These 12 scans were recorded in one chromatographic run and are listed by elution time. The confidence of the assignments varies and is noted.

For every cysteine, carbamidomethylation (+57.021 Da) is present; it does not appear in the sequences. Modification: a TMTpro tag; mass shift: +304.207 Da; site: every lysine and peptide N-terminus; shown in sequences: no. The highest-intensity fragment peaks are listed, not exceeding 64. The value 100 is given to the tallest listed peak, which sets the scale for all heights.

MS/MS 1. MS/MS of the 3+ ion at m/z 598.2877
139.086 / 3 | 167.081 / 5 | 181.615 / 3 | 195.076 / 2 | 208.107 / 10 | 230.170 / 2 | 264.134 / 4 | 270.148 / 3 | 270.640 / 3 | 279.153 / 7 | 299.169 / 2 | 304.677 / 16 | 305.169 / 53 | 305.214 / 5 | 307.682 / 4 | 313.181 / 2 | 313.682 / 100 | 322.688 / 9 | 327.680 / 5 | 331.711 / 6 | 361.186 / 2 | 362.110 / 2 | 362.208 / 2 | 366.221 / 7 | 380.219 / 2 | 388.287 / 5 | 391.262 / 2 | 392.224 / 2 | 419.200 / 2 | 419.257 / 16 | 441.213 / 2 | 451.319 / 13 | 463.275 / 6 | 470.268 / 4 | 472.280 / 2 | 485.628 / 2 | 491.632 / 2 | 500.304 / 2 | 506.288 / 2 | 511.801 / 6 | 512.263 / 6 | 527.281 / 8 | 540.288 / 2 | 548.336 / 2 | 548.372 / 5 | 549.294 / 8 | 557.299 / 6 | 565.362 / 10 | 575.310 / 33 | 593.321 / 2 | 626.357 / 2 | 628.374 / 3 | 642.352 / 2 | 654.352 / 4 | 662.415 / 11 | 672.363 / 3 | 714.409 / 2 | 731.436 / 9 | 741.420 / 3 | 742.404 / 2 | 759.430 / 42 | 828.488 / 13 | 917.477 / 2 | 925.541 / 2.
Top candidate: NSS(+79.97)PPPS(+79.97)PNK (confidence 98%)
Backbone bonds with an ion: 6 of 9
Source protein: Plasma membrane calcium-transporting ATPase 1 (ATP2B1, P20020)
Protein positions: 1176-1185
Assignments: y1 +K (451.319), y2 +N (565.362), y3 +P (662.415), y3^2 (331.711), y6^2 +PPS(+79.97) (512.263), b1 +N (419.257), b2 +S (506.288), y2-NH3 (548.336), y4-H3PO4 (731.436), y4-H3PO4^2 (366.221), y5-H3PO4 (828.488), y6-H3PO4 (925.541), y6-H3PO4^2 (463.275), y7-H3PO4^2 (511.801), b3-H3PO4 (575.310), b4-H3PO4 (672.363), a1 (391.262), internal S(+79.97)PP (362.110), cleaved tag (305.214)

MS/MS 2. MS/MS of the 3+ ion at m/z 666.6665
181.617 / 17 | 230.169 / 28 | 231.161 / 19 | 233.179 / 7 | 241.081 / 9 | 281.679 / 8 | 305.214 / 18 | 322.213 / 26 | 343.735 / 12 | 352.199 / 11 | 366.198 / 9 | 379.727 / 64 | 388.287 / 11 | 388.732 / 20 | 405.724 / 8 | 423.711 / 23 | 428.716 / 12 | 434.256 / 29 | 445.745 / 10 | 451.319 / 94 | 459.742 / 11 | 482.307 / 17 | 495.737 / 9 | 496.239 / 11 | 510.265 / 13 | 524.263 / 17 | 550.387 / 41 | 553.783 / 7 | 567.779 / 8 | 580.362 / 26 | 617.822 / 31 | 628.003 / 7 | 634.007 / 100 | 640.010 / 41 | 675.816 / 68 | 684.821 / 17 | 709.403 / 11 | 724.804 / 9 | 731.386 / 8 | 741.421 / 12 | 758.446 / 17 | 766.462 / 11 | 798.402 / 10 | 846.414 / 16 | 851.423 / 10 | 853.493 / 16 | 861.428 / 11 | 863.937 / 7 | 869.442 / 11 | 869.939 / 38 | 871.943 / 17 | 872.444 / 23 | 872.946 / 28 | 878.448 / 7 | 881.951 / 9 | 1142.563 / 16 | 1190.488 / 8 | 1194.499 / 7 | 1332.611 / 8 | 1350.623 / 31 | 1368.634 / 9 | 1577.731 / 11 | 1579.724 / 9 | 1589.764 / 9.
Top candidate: RLS(+79.97)DCESTDVK (confidence 99%)
Backbone bonds with an ion: 6 of 10
Source protein: Probable helicase senataxin (SETX, Q7Z333)
Protein positions: 1364-1374
Assignments: y1 +K (451.319), y2 +V (550.387), y4 +TD (766.462), y5 +S (853.493), y7 +CE (1142.563), b1^2 +R (231.161), b4^2 +LS(+79.97)D (428.716), b9^2 (724.804), b3-H3PO4^2 (322.213), b4-H3PO4 (758.446), b4-H3PO4^2 (379.727), b5-H3PO4^2 (459.742), b6-H3PO4^2 (524.263), b7-H3PO4^2 (567.779), b9-H3PO4 (1350.623), b9-H3PO4^2 (675.816), prec-H3PO4^3 (634.007), cleaved tag (305.214)

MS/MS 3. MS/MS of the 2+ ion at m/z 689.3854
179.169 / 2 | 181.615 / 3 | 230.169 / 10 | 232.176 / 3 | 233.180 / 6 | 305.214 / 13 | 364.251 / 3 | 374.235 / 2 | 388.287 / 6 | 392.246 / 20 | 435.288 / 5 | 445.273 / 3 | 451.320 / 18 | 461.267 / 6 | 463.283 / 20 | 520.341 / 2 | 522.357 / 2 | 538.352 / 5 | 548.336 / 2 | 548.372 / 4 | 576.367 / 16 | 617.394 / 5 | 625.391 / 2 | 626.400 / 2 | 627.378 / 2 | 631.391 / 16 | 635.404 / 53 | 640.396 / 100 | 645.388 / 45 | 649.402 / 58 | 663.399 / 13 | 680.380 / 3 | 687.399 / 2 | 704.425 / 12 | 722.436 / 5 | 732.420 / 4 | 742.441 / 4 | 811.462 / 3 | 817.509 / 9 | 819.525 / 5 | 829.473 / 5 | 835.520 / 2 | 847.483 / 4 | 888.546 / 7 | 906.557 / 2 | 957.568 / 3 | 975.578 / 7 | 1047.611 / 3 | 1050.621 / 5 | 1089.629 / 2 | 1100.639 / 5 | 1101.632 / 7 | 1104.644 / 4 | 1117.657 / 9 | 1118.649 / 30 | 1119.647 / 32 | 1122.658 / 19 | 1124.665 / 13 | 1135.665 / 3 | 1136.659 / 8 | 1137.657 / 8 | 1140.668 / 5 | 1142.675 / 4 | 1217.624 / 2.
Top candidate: SALS(+79.97)PSK (confidence 99%)
Backbone bonds with an ion: 6 of 6
Assignments: y1 +K (451.320), y2 +S (538.352), y3 +P (635.404), b1 +S (392.246), b2 +A (463.283), b3 +L (576.367), y2-H2O (520.341), y3-H2O (617.394), y4-H3PO4 (704.425), y5-H3PO4 (817.509), y6-H3PO4 (888.546), b2-H2O (445.273), b4-H3PO4 (645.388), b5-H3PO4 (742.441), b6-H3PO4 (829.473), a1 (364.251), a2 (435.288), a3 (548.372), prec-H3PO4^2 (640.396), prec-H2O^2 (680.380), cleaved tag (305.214)

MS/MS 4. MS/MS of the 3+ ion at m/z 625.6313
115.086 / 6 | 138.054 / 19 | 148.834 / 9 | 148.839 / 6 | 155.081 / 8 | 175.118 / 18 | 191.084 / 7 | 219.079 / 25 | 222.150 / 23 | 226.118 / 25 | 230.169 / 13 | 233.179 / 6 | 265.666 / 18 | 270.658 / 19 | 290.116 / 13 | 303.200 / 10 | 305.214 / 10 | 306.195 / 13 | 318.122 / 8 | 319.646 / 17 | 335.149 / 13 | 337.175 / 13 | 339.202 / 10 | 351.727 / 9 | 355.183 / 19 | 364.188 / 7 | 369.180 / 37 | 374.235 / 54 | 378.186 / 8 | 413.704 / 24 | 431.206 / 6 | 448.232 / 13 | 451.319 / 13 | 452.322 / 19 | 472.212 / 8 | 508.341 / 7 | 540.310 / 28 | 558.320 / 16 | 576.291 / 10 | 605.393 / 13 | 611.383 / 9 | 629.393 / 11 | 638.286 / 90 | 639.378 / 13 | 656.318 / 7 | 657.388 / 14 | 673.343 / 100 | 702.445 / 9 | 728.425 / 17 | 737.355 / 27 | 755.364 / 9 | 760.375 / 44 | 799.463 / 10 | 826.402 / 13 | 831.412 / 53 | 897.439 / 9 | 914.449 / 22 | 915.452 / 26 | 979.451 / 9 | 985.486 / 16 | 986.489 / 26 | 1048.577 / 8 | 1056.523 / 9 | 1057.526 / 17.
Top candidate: S(+79.97)PSVAAM(+15.99)ASPQLCR (confidence 99%)
Backbone bonds with an ion: 11 of 13
Source protein: Isoform 2 of 3-mercaptopyruvate sulfurtransferase (MPST, P25325-2)
Protein positions: 15-28
Assignments: y1 +R (175.118), y2 +C (335.149), y3 +L (448.232), y4 +Q (576.291), y5 +P (673.343), y5^2 (337.175), y6 +S (760.375), y7 +A (831.412), b1 +S(+79.97) (472.212), b4 +PSV (755.364), b5 +A (826.402), b6 +A (897.439), y2-NH3 (318.122), y3-NH3 (431.206), y5-NH3 (656.318), y8-CH4SO (914.449), y9-CH4SO (985.486), y10-CH4SO (1056.523), b3-H3PO4 (558.320), b3-H2O (638.286), b4-H3PO4 (657.388), b4-H2O (737.355), b5-H3PO4 (728.425), b6-H3PO4 (799.463), internal AM(+15.99)-CO (191.084), internal AM(+15.99) (219.079), internal PQ (226.118), internal AAM(+15.99) (290.116), internal PQL (339.202), cleaved tag (305.214)

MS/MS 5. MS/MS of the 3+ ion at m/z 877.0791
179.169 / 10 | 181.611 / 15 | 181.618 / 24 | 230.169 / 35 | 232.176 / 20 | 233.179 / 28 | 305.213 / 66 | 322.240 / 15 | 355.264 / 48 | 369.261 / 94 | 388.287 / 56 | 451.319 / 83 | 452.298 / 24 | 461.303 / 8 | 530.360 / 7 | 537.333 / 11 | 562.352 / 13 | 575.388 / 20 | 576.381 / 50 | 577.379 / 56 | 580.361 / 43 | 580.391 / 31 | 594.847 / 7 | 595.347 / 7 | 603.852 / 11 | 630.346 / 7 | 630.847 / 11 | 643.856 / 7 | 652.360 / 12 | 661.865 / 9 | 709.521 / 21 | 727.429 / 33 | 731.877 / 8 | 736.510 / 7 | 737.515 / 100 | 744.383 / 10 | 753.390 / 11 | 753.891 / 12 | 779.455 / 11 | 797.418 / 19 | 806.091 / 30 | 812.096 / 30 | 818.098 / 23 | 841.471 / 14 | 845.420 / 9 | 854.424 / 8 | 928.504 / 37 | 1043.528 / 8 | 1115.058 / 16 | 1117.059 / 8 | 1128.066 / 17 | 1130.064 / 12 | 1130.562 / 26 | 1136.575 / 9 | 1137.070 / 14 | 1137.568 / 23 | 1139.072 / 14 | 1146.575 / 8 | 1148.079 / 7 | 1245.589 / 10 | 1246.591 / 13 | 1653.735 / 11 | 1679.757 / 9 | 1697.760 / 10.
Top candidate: KPS(+79.97)TS(+79.97)DDSDSNFEK (confidence 50%) / KPS(+79.97)T(+79.97)SDDSDSNFEK (confidence 25%) / KPST(+79.97)S(+79.97)DDSDSNFEK (confidence 15%)
The fragments leave the site open.
Source protein: DNA topoisomerase 2-alpha (TOP2A, P11388)
Protein positions: 1467-1480
Assignments, assuming the first: y1 +K (451.319), y2 +E (580.361), y3 +F (727.429), y4 +N (841.471), y5 +S (928.504), y6 +D (1043.528), y7 +S (1130.562), y8 +D (1245.589), b1 +K (737.515), b1^2 (369.261), y2-H2O (562.352), b3-H3PO4^2 (452.298), a1 (709.521), cleaved tag (305.213), y8 13C (1246.591)

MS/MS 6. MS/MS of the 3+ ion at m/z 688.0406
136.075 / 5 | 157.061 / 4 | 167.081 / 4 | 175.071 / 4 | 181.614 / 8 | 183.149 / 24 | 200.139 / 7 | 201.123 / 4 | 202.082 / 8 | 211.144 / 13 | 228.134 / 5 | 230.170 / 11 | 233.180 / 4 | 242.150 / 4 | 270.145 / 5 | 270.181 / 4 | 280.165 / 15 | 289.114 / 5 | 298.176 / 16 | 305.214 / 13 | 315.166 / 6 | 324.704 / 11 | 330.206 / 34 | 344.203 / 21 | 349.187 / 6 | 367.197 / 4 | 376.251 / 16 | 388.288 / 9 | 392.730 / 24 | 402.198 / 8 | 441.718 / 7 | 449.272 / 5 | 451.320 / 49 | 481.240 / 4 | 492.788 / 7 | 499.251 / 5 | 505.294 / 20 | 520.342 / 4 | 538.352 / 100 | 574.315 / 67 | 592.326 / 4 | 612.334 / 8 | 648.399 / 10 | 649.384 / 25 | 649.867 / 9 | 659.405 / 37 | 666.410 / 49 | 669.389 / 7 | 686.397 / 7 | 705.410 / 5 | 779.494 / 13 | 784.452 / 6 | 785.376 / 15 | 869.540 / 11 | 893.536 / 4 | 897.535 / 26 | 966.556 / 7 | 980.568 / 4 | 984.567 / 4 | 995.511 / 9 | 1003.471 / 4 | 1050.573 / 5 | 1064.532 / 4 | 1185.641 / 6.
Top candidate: AES(+79.97)LPLSSNLQSK (confidence 99%)
Backbone bonds with an ion: 10 of 12
Source protein: Rho guanine nucleotide exchange factor 28 (ARHGEF28, Q8N1W1)
Protein positions: 533-545
Assignments: y1 +K (451.320), y2 +S (538.352), y3 +Q (666.410), y4 +L (779.494), y5 +N (893.536), y6 +S (980.568), b1 +A (376.251), b2 +E (505.294), b4 +S(+79.97)L (785.376), b6 +PL (995.511), y2-H2O (520.342), y3-H2O (648.399), y3-NH3 (649.384), y3-H2O^2 (324.704), y7-NH3 (1050.573), b3-H3PO4 (574.315), b5-H3PO4 (784.452), b6-H3PO4 (897.535), b7-H3PO4 (984.567), b7-H2O (1064.532), b9-H3PO4 (1185.641), internal SS-H2O (157.061), internal SS (175.071), internal LP-CO (183.149), internal NL-CO (200.139), internal LS (201.123), internal SN (202.082), internal LP (211.144), internal NL (228.134), internal LQ (242.150), internal PLS-H2O (280.165), internal SSN (289.114), internal PLS (298.176), internal SNL (315.166), internal LSSN (402.198), internal PLSSN (499.251), internal PLSSNL (612.334), cleaved tag (305.214)

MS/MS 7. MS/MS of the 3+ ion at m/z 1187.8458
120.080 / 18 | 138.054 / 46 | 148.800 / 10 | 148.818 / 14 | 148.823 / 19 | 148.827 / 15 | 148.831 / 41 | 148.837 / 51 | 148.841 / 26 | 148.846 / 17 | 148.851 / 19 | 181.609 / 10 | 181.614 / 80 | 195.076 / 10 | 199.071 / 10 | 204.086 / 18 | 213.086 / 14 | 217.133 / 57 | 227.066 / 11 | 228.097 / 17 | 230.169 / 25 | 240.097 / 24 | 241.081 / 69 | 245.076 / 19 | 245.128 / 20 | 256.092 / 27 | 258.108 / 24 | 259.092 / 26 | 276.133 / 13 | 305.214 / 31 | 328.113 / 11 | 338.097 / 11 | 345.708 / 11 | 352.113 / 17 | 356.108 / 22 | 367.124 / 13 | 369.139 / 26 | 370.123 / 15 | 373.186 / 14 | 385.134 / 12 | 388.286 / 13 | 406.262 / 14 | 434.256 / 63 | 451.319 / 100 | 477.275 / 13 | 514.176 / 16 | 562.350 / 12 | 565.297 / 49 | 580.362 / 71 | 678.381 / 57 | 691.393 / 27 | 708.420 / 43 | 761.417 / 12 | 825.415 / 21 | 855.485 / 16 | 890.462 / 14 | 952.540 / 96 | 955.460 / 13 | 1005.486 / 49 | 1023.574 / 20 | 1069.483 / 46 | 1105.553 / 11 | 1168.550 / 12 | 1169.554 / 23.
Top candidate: EMLM(+15.99)EDVGS(+79.97)EEEQEEEDEAPFQEK (confidence 99%)
Backbone bonds with an ion: 12 of 23
Source protein: Nuclear ubiquitous casein and cyclin-dependent kinase substrate 1 (NUCKS1, Q9H1E3)
Protein positions: 105-128
Assignments: y1 +K (451.319), y2 +E (580.362), y3 +Q (708.420), y4 +F (855.485), y5 +P (952.540), y6 +A (1023.574), b1 +E (434.256), b2 +M (565.297), b3 +L (678.381), b4 +M(+15.99) (825.415), b6 +ED (1069.483), b7 +V (1168.550), y2-H2O (562.350), y3-NH3 (691.393), y3-H2O^2 (345.708), b4-CH4SO (761.417), b5-CH4SO (890.462), b6-CH4SO (1005.486), a1 (406.262), internal PFQ (373.186), F immonium (120.080), cleaved tag (305.214)

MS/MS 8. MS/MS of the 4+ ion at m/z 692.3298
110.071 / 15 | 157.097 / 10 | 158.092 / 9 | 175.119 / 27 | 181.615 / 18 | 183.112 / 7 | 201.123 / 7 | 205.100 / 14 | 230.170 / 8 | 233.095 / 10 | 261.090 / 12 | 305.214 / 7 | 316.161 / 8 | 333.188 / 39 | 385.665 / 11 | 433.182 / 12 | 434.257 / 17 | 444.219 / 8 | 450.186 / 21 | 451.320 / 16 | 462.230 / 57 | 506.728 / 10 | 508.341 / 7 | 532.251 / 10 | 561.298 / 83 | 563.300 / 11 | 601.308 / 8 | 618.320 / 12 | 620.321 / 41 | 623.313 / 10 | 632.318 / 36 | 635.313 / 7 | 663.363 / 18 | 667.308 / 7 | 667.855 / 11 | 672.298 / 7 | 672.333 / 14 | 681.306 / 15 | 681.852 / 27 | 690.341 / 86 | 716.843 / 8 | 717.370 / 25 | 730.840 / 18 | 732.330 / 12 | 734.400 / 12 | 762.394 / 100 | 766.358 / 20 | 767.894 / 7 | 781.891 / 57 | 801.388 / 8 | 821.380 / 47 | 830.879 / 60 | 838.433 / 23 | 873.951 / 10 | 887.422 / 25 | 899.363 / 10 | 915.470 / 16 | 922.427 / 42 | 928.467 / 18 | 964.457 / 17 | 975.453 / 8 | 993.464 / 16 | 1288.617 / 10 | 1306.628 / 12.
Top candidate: EEGAAPS(+79.97)PTHVAELATMEVESAR (confidence 85%) / EEGAAPSPT(+79.97)HVAELATMEVESAR (confidence 10%)
The fragments leave the site open.
Backbone bonds with an ion: 16 of 22
Source protein: Sorting nexin-15 (SNX15, Q9NRS6)
Protein positions: 221-243
Assignments, assuming the first: y1 +R (175.119), y3 +SA (333.188), y4 +E (462.230), y5 +V (561.298), y6 +E (690.341), y7 +M (821.380), y8 +T (922.427), y9 +A (993.464), y12 +AEL (1306.628), b1 +E (434.257), b2 +E (563.300), b3 +G (620.321), b5 +AA (762.394), b10^2 (681.306), b11^2 +V (730.840), b12^2 +A (766.358), b13^2 +E (830.879), b14^2 +L (887.422), y1-NH3 (158.092), y3-NH3 (316.161), y4-H2O (444.219), y6-H2O (672.333), y9-H2O (975.453), y12-H2O (1288.617), b7-H3PO4 (928.467), b10-H3PO4^2 (632.318), b10-H2O^2 (672.298), b11-H3PO4^2 (681.852), b12-H3PO4^2 (717.370), b13-H3PO4^2 (781.891), b14-H3PO4^2 (838.433), b15-H3PO4^2 (873.951), b16-H2O^2 (964.457), a5 (734.400), internal TM-CO (205.100), internal TM (233.095), internal ME (261.090), internal PTHVAE (635.313), H immonium (110.071), cleaved tag (305.214)

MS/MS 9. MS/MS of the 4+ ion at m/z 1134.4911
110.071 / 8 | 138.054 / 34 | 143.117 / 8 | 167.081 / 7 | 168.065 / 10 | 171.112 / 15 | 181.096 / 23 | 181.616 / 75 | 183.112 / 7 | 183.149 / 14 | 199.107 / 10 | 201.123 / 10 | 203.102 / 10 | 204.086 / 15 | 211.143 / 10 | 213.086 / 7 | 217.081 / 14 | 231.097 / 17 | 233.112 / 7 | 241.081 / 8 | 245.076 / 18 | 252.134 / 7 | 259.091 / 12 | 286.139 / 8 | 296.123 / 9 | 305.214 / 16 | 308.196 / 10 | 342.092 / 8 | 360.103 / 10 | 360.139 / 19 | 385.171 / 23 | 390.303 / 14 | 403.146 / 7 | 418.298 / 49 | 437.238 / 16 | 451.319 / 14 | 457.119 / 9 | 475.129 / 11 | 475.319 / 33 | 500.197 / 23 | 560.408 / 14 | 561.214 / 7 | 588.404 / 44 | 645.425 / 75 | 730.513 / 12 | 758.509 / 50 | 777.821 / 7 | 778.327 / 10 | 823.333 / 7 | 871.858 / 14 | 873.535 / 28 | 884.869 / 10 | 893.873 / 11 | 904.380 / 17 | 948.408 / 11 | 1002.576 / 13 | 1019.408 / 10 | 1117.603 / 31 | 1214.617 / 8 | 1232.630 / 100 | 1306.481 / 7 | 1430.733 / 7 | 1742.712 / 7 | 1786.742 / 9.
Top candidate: LGLGIDEDDPTADDTSAAVTEEMPPLEGDDDTS(+79.97)RMEEVD (confidence 60%) / LGLGIDEDDPTADDTSAAVTEEMPPLEGDDDT(+79.97)SRMEEVD (confidence 30%)
The fragments leave the site open.
Source protein: Heat shock protein HSP 90-alpha (HSP90AA1, P07900)
Protein positions: 694-732
Assignments, assuming the first: y2 +VD (233.112), b1 +L (418.298), b2 +G (475.319), b3 +L (588.404), b4 +G (645.425), b5 +I (758.509), b6 +D (873.535), b7 +E (1002.576), b8 +D (1117.603), b9 +D (1232.630), b11 +PT (1430.733), y8-H3PO4 (948.408), y16-H3PO4 (1786.742), y16-H3PO4^2 (893.873), b9-H2O (1214.617), a1 (390.303), a3 (560.408), a5 (730.513), internal GL-CO (143.117), internal GL (171.112), internal PT-H2O (181.096), internal VT-H2O (183.112), internal PL-CO (183.149), internal PT (199.107), internal VT (201.123), internal TE-CO (203.102), internal PL (211.143), internal DP (213.086), internal DT (217.081), internal TE (231.097), internal EE-H2O (241.081), internal DE (245.076), internal EE (259.091), internal GID (286.139), internal PPL (308.196), internal DED-H2O (342.092), internal DED (360.103), internal TEE (360.139), internal DPTA (385.171), internal TADD (403.146), internal PPLE (437.238), internal DEDD (475.129), internal PTADD (500.197), cleaved tag (305.214)

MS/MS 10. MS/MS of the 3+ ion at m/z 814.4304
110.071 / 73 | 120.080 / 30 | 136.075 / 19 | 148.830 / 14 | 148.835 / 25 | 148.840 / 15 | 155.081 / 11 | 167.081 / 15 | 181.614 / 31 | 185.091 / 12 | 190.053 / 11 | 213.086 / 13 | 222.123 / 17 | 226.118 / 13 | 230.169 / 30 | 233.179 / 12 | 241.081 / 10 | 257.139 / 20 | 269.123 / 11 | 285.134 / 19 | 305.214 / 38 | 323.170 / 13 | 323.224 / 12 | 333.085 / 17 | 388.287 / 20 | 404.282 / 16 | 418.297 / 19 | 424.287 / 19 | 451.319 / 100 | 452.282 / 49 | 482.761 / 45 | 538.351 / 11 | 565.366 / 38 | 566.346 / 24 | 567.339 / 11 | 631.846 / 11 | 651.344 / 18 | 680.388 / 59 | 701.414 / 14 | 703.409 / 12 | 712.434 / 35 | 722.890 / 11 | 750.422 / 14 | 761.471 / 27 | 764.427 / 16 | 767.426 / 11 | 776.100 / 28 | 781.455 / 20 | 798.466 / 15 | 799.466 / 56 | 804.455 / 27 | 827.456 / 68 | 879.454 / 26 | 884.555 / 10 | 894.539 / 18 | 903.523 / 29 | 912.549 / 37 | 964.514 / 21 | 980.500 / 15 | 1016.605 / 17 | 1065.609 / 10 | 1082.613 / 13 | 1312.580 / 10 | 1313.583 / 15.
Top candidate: FLFSLTS(+79.97)PSIHFNDK (confidence 80%) / FLFSLTSPS(+79.97)IHFNDK (confidence 10%) / FLFSLT(+79.97)SPSIHFNDK (confidence 5%)
The fragments leave the site open.
Source protein: Zinc finger homeobox protein 4 (ZFHX4, Q86UP3)
Protein positions: 2819-2833
Assignments, assuming the first: y1 +K (451.319), y2 +D (566.346), y3 +N (680.388), y4 +F (827.456), y5 +H (964.514), y5^2 (482.761), b1 +F (452.282), b2 +L (565.366), b3 +F (712.434), b4 +S (799.466), b5 +L (912.549), b4-H2O (781.455), b5-H2O (894.539), b7-H3PO4 (1082.613), a1 (424.287), a5 (884.555), internal PS-H2O (167.081), internal PS (185.091), internal HF-CO (257.139), internal HF (285.134), H immonium (110.071), F immonium (120.080), cleaved tag (305.214)

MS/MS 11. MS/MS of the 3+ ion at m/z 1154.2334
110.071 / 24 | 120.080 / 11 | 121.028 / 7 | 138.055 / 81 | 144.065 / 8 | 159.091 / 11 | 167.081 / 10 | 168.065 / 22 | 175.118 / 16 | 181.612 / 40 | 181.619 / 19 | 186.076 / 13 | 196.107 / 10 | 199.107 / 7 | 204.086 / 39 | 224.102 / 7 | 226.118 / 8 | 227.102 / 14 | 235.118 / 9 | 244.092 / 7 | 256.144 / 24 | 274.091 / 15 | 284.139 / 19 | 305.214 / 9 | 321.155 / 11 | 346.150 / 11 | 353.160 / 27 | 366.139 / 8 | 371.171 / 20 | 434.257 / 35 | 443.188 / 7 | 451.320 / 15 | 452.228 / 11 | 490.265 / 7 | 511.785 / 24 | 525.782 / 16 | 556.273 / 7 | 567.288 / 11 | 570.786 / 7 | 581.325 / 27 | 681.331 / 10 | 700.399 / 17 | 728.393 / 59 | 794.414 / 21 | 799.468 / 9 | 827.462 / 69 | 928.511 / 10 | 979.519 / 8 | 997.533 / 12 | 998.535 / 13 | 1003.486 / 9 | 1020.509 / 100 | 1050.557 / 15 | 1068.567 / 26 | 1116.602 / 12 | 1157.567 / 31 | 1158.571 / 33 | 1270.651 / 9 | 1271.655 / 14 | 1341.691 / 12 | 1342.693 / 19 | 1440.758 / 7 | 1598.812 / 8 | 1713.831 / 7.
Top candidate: EFFVTS(+79.97)APWSVIDQQAIHPELNGATYR (confidence 80%) / EFFVTSAPWS(+79.97)VIDQQAIHPELNGATYR (confidence 15%)
The fragments leave the site open.
Source protein: C-terminal-binding protein 2 (CTBP2, P56545)
Protein positions: 360-386
Assignments, assuming the first: y1 +R (175.118), y5 (567.288), y6 +N (681.331), y7 +L (794.414), y9 +PE (1020.509), y10 +H (1157.567), y11 +I (1270.651), y12 +A (1341.691), b1 +E (434.257), b2 +F (581.325), b3 +F (728.393), b4 +V (827.462), b5 +T (928.511), y2-NH3 (321.155), y9-NH3 (1003.486), b6-H3PO4 (997.533), b7-H3PO4 (1068.567), a3 (700.399), a4 (799.468), internal PE-CO (199.107), internal PE (227.102), internal HP (235.118), internal DQ (244.092), internal PW-CO (256.144), internal PW (284.139), internal PWS-H2O (353.160), internal PWS (371.171), internal DQQA (443.188), H immonium (110.071), F immonium (120.080), W immonium (159.091), cleaved tag (305.214), b6-H3PO4 13C (998.535), y10 13C (1158.571)

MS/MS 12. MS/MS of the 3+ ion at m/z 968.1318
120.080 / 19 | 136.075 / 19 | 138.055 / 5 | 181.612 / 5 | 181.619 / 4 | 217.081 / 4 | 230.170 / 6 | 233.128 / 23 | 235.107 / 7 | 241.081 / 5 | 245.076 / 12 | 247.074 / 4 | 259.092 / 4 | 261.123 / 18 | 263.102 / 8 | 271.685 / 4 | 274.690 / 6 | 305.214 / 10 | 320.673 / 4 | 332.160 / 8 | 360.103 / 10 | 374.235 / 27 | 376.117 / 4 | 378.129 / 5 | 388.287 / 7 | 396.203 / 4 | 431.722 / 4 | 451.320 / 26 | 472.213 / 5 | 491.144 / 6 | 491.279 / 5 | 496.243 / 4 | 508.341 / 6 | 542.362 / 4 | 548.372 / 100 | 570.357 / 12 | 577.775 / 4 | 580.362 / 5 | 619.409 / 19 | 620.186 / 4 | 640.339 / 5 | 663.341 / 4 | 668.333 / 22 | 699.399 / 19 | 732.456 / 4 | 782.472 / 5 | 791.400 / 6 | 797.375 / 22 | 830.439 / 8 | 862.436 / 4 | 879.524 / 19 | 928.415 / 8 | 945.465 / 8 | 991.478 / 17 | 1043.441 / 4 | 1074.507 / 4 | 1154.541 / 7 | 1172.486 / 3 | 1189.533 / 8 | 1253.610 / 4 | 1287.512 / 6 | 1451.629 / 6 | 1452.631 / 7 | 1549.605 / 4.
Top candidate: S(+79.97)PVEMDEDFDVIFDPYAPK (confidence 99%)
Backbone bonds with an ion: 13 of 18
Source protein: Supervillin (SVIL, O95425)
Protein positions: 1322-1340
Assignments: y1 +K (451.320), y2 +P (548.372), y2^2 (274.690), y3 +A (619.409), y4 +Y (782.472), y5 +P (879.524), b1 +S(+79.97) (472.213), b3 +PV (668.333), b4 +E (797.375), b5 +M (928.415), b6 +D (1043.441), b7 +E (1172.486), b8 +D (1287.512), b10 +FD (1549.605), b3-H3PO4 (570.357), b4-H3PO4 (699.399), b5-H3PO4 (830.439), b6-H3PO4 (945.465), b7-H3PO4 (1074.507), b8-H3PO4 (1189.533), b10-H3PO4 (1451.629), a3 (640.339), internal DE-CO (217.081), internal PY-CO (233.128), internal YA (235.107), internal DE (245.076), internal MD (247.074), internal PY (261.123), internal DF (263.102), internal PYA (332.160), internal DED (360.103), internal EMD (376.117), internal DFD (378.129), internal MDED (491.144), F immonium (120.080), Y immonium (136.075), cleaved tag (305.214), b10-H3PO4 13C (1452.631)

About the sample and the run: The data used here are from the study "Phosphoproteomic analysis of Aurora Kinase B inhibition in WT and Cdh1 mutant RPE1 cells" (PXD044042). Organism: Homo sapiens. Urea lysis, reduction/alkylation, LysC/trypsin digestion, TMT16 labelling, pooling, Fe-NTA phosphopeptide enrichment, StageTip desalting; hrMS2 on Orbitrap Eclipse (flow-through fractionated by basic reverse phase for RTS-SPS-MS3). Sample conditions: strain: RPE1; material: cells; tmt mix: wild type and Cdh1 mutant, barasertib and untreated. Proteins were subjected to digestion with trypsin. These are HCD spectra acquired on Orbitrap Eclipse.